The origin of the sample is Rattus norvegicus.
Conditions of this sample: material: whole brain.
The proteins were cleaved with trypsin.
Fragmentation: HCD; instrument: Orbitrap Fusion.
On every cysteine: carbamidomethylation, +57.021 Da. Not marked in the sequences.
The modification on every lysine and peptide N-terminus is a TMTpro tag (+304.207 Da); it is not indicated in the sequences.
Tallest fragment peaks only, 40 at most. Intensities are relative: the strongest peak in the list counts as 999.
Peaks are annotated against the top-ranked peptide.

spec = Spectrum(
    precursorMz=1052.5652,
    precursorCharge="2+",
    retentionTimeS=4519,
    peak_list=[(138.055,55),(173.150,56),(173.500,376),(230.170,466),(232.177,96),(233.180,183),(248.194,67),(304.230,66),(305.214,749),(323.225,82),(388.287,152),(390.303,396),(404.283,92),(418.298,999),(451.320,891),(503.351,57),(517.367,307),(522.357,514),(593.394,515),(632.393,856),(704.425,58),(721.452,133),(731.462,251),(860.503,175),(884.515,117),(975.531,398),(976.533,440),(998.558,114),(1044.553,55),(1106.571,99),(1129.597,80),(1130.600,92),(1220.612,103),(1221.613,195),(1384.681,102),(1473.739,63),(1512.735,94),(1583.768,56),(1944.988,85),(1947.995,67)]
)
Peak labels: 451.320: y1 +K; 522.357: y2 +A; 593.394: y3 +A; 721.452: y4 +Q; 884.515: y5 +Y; 998.558: y6 +N; 1129.597: y7 +M; 418.298: b1 +L; 517.367: b2 +V; 632.393: b3 +D; 731.462: b4 +V; 860.503: b5 +E; 975.531: b6 +D; 1106.571: b7 +M; 1220.612: b8 +N; 704.425: y4-NH3; 390.303: a1; 305.214: intact tag; 976.533: b6 isotope; 1130.600: y7 isotope
Proposed sequence: LVDVEDMNYQAAK (prob. 0.99)
Elemental formula: C80[13C]14H152N18[15N]4O29S; Bonds covered: 12 of 12; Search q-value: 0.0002; Order taken from the database: none